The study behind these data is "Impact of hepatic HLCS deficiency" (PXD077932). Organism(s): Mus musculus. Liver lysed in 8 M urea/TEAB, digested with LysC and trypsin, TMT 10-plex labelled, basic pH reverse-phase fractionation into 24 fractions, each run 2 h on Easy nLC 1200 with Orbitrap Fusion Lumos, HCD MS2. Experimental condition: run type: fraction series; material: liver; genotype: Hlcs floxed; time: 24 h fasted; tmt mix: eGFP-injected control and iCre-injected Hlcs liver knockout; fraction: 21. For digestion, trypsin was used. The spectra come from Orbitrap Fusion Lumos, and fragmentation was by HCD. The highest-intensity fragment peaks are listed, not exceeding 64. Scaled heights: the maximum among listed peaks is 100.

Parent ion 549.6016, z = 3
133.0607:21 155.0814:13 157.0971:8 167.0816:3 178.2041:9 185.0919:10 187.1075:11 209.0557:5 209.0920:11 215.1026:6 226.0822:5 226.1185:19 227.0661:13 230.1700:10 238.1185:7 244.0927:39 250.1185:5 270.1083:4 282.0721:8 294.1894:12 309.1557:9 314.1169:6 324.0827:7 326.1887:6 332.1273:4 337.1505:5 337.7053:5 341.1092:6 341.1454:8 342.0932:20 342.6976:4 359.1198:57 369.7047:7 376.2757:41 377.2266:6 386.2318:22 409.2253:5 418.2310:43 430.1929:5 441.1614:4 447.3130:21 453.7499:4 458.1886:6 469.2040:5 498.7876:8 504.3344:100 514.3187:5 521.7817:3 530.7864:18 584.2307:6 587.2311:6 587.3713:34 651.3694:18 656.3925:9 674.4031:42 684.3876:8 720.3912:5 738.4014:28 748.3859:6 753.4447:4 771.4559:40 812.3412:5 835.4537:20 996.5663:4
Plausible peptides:
1) DQDVEPGAPSM[+15.9949]GAK[+229.1629] [near certain]
Molecular formula: C65[13C]4H112N17[15N]O26S
Theoretical neutral mass: 1645.7820 Da
Explained intensity: 83%
Bonds covered: 11 of 13
Protein match: Bifunctional glutamate/proline--tRNA ligase (Eprs1, Q8CGC7)
Location: 1464-1477
Species: Mus musculus
Neutral mass: 1645.783 Da
Order not shown by the fragments: D1-Q2, P6-G7
Peak identities: internal PG 155.0814, internal PS-CO 157.0971, internal PS-H2O 167.0816, internal PS 185.0919, internal DV-CO 187.1075, internal DV 215.1026, b2-H2O 226.0822, internal PGA 226.1185, b2-NH3 227.0661, whole tag 230.1700, b2 244.0927, y4-CH4SO^2 294.1894, internal PSM[+15.9949]-H2O 314.1169, y4^2 326.1887, internal PSM[+15.9949] 332.1273, y5-CH4SO^2 337.7053, b3-H2O 341.1092, b3-NH3 342.0932, b3 359.1198, y5^2 369.7047, y1 376.2757, y6-CH4SO^2 386.2318, y6-H2O^2 409.2253, y6^2 418.2310, a4 430.1929, b4-NH3 441.1614, y2 447.3130, y7^2 453.7499, b4 458.1886, y9-CH4SO^2 498.7876, y3 504.3344, y9-H2O^2 521.7817, y9^2 530.7864, b5 587.2311, y4-CH4SO 587.3713, y4 651.3694, y5-CH4SO 674.4031, y5-H2O 720.3912, y5 738.4014, y6-CH4SO 771.4559, b8 812.3412, y6 835.4537, y9-CH4SO 996.5663